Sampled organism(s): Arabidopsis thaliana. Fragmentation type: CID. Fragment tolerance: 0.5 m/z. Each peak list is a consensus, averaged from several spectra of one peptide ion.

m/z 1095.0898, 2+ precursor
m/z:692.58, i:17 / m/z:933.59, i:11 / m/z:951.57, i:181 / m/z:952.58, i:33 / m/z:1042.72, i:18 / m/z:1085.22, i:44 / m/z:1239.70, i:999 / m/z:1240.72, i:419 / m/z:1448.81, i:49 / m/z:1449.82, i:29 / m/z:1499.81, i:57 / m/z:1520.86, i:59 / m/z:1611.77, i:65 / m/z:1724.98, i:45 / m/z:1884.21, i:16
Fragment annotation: y11 (1239.70), y15 (1611.77), y16 (1724.98), b10 (1448.81), y11 iso1 (1240.72), b10 iso1 (1449.82)
Leading candidate: [+304.2054]-C[+57.0215]ILSGDPC[+57.0215]QLAPVVLSR
Probability: 90%
Alternative assignments: none close
Elemental formula: C87[13C]7H161N26[15N]O28S2
Theoretical neutral mass: 2188.1651 Da
Cleavages seen: 4 of 16
Stretches of unproven order: L3-D6, P7-L10, A11-R17